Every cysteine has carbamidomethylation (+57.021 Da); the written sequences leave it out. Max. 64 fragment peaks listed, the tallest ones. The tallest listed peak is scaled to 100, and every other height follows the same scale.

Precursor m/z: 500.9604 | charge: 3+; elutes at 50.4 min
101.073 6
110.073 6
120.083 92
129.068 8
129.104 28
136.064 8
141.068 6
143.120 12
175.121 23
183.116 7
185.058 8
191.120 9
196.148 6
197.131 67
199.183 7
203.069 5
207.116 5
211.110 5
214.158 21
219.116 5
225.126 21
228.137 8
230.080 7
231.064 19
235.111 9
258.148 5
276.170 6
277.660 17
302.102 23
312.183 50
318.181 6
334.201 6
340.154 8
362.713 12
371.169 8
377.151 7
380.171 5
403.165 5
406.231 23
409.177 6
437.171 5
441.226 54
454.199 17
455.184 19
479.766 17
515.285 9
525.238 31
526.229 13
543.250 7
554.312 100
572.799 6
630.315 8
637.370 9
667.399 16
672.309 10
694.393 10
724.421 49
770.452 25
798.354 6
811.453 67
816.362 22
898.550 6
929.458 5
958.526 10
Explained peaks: y3 = 318.181 | y7 = 770.452 | y8 = 898.550 | y11(2+) = 637.370 | y12(2+) = 694.393 | b2 = 228.137 | y1-H2O = 129.104 | b2-NH3 = 211.110 | b7-NH3 = 811.453 | b7-NH3(2+) = 406.231 | imm. F = 120.083
Candidate: LNDFLKPELLGNK
Est. probability: 0.90
PTMs: none
Calculated monoisotopic mass: 1499.8348 Da
Backbone bonds with an ion: 5 of 12
Protein match: Cadherin domain-containing protein (CNY62_07645, A0A1D2LFK6)
Protein positions: 3-15
Precursor neutral mass: 1499.859 Da
Likely co-fragmented peptide: QLDDAFSGIIEHR/3 at m/z 500.93, with y1 = 175.121 | y2 = 312.183 | y3 = 441.226 | b5 = 543.250 | y4 = 554.312 | y5 = 667.399 | y6 = 724.421 | y8 = 958.526

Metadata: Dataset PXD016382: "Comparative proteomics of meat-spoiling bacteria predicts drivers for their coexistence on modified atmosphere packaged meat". Recorded for this sample: material: bacterial cells; medium: meat simulation medium; time: exponential growth phase. The protease used was trypsin. How were the spectra acquired? On Q Exactive HF-X, using HCD.